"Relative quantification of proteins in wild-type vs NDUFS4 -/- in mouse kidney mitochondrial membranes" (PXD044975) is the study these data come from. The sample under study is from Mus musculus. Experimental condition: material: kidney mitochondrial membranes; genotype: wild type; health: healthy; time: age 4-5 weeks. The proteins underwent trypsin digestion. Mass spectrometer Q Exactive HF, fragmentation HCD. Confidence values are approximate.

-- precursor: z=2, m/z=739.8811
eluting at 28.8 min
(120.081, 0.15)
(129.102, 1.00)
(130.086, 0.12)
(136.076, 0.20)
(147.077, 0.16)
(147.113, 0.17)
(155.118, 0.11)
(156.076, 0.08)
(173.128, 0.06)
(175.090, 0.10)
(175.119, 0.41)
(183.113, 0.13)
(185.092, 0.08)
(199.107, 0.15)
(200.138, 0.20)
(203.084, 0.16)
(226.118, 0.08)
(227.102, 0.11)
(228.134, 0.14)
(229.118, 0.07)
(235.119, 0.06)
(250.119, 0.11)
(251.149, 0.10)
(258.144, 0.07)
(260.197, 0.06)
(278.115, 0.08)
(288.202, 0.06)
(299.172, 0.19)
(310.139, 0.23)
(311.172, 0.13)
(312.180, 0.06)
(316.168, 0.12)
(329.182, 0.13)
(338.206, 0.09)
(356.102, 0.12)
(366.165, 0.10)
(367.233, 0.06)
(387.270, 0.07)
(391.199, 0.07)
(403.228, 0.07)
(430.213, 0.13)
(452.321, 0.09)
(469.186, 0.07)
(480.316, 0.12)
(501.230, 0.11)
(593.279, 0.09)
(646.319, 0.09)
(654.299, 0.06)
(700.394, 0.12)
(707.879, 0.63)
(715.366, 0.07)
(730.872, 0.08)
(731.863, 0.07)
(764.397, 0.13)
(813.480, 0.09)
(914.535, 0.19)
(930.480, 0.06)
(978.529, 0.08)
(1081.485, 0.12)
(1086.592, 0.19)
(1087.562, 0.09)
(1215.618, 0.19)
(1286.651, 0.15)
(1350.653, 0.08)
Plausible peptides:
1. KAEGDTLTM(+15.99)EVLR [confident]
Modifications: oxidation on M9; Mass error: +2.0 ppm; Matched intensity: 36%; Bonds covered: 8 of 12; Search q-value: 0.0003; From protein: Solute carrier family 22 member 12 (Slc22a12, Q8CFZ5); Stretches of unproven order: G4-D5, T6-L7, T8-E10
Explained peaks: 175.12 -> y1 +R; 288.20 -> y2 +L; 387.27 -> y3 +V; 764.40 -> y6 +TM(+15.99)E; 978.53 -> y8 +TL; 1350.65 -> y12; 200.14 -> b2 +KA; 329.18 -> b3 +E; 501.23 -> b5 +GD; 715.37 -> b7 +TL; 646.32 -> y5-NH3; 700.39 -> y6-CH4SO; 813.48 -> y7-CH4SO; 914.54 -> y8-CH4SO; 1215.62 -> y11-CH4SO; 1286.65 -> y12-CH4SO; 183.11 -> b2-NH3; 311.17 -> b3-H2O; 707.88 -> prec-CH4SO^2; 730.87 -> prec-H2O^2